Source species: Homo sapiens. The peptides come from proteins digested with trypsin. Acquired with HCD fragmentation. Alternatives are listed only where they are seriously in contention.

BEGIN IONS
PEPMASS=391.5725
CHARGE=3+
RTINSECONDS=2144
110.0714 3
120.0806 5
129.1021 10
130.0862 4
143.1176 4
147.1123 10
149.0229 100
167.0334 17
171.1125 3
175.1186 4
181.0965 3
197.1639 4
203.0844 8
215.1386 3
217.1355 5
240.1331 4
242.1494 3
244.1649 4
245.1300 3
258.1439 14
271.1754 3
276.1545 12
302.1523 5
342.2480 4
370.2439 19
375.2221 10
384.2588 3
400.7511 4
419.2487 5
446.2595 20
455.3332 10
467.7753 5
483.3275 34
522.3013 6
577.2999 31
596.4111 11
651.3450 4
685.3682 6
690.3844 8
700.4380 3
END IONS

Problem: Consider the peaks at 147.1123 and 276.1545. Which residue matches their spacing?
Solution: Spacing 129.0422 -> glutamate (E), residue mass 129.0426.

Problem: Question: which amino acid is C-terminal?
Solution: K, lysine.

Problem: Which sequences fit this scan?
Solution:
1. KAAVIIMAVEK | 0.99

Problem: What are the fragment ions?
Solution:
147.11 → y1
276.15 → y2
375.22 → y3
446.26 → y4
577.30 → y5
690.38 → y6
271.18 → b3
370.24 → b4
483.33 → b5
596.41 → b6
129.10 → y1-H2O
130.09 → y1-NH3
258.14 → y2-H2O
342.25 → a4
455.33 → a5
143.12 → internal AV-CO
171.11 → internal AV
203.08 → internal MA
217.14 → internal IM-CO
242.15 → internal AAV
245.13 → internal IM
302.15 → internal MAV

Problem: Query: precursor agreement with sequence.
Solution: Referenced to the computed m/z of 391.5739, the error is -3.6 ppm.

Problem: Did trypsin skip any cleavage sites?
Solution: Missed cleavages: 1; C-terminal to K1.